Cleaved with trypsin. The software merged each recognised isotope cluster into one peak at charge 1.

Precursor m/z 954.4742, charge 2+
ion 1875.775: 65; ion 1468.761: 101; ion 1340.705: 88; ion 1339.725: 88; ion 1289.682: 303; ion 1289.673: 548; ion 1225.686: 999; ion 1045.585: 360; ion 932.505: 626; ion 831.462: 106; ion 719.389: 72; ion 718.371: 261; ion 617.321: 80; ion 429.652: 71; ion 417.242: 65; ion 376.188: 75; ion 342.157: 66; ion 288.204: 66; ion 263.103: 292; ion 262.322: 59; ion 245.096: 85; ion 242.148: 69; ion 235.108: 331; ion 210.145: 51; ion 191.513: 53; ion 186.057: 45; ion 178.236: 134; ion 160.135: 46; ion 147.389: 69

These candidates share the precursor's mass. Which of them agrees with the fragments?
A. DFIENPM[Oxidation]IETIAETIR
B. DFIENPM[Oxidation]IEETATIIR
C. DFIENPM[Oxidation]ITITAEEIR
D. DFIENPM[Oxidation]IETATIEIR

C, sequence DFIENPM[Oxidation]ITITAEEIR.

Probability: 99%
Labelled peaks: [(235.108, "a_2"), (245.096, "b_2-18"), (263.103, "b_2"), (288.204, "y_2"), (376.188, "b_3"), (417.242, "y_3"), (617.321, "y_5"), (718.371, "y_6"), (831.462, "y_7"), (932.505, "y_8"), (1045.585, "y_9"), (1289.673, "y_11"), (1339.725, "y_12-64"), (1468.761, "y_13-64")]